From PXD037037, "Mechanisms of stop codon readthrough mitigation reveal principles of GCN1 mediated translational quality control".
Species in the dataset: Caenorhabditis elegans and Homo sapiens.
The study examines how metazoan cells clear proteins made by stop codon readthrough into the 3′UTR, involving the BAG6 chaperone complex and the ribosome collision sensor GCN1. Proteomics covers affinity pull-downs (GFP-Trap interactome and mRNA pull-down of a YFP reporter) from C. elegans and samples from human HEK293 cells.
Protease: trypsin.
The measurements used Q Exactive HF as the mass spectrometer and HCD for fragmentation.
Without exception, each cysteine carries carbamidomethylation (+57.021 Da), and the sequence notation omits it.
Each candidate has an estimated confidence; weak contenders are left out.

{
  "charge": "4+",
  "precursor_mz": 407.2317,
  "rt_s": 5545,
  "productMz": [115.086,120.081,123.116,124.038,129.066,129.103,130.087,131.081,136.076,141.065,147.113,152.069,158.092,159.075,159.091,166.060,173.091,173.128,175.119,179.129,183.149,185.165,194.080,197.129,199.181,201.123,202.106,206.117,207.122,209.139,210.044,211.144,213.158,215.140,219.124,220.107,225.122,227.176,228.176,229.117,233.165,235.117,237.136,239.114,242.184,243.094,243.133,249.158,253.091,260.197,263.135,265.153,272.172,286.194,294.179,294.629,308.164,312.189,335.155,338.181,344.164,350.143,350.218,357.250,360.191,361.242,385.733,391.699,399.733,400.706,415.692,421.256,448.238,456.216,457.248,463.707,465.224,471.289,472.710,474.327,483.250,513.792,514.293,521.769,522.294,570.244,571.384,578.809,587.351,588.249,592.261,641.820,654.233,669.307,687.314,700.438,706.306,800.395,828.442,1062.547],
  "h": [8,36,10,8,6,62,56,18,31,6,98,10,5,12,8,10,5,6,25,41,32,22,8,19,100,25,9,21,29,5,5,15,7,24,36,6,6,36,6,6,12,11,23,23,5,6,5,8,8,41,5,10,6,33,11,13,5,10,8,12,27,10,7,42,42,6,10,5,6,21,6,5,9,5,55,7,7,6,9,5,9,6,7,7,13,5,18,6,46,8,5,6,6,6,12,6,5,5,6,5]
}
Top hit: LIVHTPHDLENPLK, probability 0.99
Bonds covered: 10 of 13; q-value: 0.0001; Source protein: Myosin motor domain-containing protein (hum-4, Q20456); Protein positions: 1896-1909; Organism: Caenorhabditis elegans; Residues the ladder does not order: V3-T5
Ion assignments: y1 at 147.113 | y2 at 260.197 | y3 at 357.250 | y3++ at 179.129 | y4 at 471.289 | y7 at 828.442 | y8++ at 483.250 | y9 at 1062.547 | b2 at 227.176 | b7++ at 399.733 | b8++ at 457.248 | b9++ at 513.792 | y1-H2O at 129.103 | y1-NH3 at 130.087 | y2-H2O at 242.184 | y11-H2O++ at 641.820 | b8-H2O++ at 448.238 | a2 at 199.181 | internal-VHT at 338.181 | internal-PHD at 350.143 | internal-IVH at 350.218 | b9++ M+1 at 514.293